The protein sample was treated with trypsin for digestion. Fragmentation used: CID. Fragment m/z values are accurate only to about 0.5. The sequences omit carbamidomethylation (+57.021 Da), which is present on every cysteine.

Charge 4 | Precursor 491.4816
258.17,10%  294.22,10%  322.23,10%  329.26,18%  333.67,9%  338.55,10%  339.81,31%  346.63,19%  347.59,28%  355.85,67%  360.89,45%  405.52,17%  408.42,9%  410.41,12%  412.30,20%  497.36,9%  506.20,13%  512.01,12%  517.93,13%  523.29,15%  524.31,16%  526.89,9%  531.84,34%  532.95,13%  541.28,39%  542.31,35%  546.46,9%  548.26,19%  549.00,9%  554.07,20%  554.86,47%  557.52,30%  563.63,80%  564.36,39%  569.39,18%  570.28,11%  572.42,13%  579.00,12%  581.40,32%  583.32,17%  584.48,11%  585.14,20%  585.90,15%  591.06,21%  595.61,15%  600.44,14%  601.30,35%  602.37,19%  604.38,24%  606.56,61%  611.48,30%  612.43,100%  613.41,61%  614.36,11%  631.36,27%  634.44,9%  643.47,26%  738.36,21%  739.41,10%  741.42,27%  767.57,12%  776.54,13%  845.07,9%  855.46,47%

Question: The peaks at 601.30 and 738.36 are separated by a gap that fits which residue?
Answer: Peak-to-peak difference 137.06; matches histidine (H), residue mass 137.06.

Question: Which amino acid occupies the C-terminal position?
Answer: Lysine (K)

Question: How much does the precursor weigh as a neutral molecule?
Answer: M = (m/z − 1.00728) × 4 = 1961.897 Da.

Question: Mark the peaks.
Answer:
412.30: y3 +HQK
541.28: y4 +E
339.81: y5++ +H
506.20: y8++ +AM[Oxidation]D
601.30: b5
738.36: b6 +H
643.47: b11++
776.54: b13++ +HE
845.07: b14++ +H
606.56: b15+++ +Q
523.29: y4-H2O
583.32: b5-H2O
258.17: a2 or y2-NH3
563.63: y9++ or b14+++
739.41: b6 isotope

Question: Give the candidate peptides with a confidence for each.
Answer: ERLTTHVDAM[Oxidation]DHEHQK
Match confidence: firm, 99%

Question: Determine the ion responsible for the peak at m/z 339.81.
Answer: What appears at m/z 339.81 is y5++, namely the last 5 residues (HEHQK), charge 2+.

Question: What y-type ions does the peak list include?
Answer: y3, y4, y5 and y8.

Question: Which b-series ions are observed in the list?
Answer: b5, b6, b11, b13, b14 and b15.